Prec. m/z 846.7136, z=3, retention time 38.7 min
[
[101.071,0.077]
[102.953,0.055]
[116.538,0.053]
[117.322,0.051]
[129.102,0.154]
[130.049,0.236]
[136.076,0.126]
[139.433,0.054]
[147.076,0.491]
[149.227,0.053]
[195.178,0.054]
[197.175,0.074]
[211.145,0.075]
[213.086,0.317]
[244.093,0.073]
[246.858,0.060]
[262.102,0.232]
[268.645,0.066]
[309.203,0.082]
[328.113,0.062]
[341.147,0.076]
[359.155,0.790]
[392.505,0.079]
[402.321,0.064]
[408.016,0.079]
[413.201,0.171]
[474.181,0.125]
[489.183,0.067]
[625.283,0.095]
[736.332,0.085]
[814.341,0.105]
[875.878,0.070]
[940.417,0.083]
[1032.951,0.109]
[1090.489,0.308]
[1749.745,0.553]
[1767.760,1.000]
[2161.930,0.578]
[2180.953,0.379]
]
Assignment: QDTEEKSRSFSASQADPLSDPDQ [fairly high, 90%]
PTMs: none; Elemental formula: C103H160N30O45; Monoisotopic mass: 2537.1154 Da; Explained intensity: 65%; Bonds covered: 6 of 22; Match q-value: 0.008
Matched peaks:
a1 101.07
y1-NH3 130.05
y1 147.08
int. PL 211.15
int. DP 213.09
b2 244.09
y2 262.10
b3-NH3 328.11
y3-H2O 341.15
y3 359.16
int. DPLS 413.20
b4 474.18
int. PLSDPD 625.28
b16-NH3^2+ 875.88
b20^2+ 1090.49
b16-H2O 1749.75
b16 1767.76

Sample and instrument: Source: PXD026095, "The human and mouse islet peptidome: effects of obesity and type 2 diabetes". Species in the dataset: Homo sapiens and Mus musculus. No protease was used to prepare these peptides. Instrument | Q Exactive.